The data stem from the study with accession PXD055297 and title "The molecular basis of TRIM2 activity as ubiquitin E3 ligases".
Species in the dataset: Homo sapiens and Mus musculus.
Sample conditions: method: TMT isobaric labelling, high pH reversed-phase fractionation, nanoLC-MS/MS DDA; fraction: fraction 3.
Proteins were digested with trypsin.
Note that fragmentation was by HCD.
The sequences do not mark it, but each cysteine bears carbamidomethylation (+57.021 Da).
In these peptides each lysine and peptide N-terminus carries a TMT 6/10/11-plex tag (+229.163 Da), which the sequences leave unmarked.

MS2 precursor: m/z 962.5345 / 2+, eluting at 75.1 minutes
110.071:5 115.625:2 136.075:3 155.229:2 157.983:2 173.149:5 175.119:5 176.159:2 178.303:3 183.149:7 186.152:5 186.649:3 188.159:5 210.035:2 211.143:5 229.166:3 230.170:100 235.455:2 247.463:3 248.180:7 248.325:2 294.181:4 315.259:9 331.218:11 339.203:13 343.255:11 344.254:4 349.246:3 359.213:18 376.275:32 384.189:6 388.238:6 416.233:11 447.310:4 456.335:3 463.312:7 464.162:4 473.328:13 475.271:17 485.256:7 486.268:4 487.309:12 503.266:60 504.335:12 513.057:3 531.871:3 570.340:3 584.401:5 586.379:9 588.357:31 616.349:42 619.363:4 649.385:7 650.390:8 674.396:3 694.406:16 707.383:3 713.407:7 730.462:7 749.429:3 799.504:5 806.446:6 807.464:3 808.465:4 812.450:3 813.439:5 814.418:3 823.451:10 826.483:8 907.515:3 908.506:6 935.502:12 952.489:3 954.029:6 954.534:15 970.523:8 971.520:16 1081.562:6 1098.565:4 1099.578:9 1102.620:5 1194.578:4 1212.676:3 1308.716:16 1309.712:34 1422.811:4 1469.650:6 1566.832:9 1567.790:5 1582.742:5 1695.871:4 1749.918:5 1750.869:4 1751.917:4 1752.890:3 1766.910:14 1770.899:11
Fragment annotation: y1+ 376.275; y2+ 504.335; y3+ 694.406; y4+ 823.451; y5+ 970.523; y6+ 1098.565; y8+ 1308.716; b1+ 359.213; b2+ 416.233; b3+ 503.266; b4+ 616.349; b5+ 713.407; b6+ 826.483; b7+ 954.534; y2-NH3+ 487.309; y6-NH3+ 1081.562; b3-H2O+ 485.256; b6-H2O+ 808.465; a1+ 331.218; a2+ 388.238; a3+ 475.271; a4+ 588.357; parent-NH3++ 954.029; internal PLQ 339.203; internal PLQF 486.268; cleaved tag 230.170
Interpretation: EGSLPLQFEW[Trp->Kynurenin]QK
Match probability: 90%
Modified residues: oxidation to kynurenine on W10; Chemical formula: C83[13C]8H140N18[15N]2O25; Theoretical neutral mass: 1923.0508 Da; Precursor mass error: +1.9 ppm; Share of listed intensity explained: 55%; Bond coverage: 11 of 11; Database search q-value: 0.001; Source protein: Coxsackievirus and adenovirus receptor homolog (Cxadr, P97792); Measured neutral mass: 1923.054 Da; Order not fixed by the main ion series: none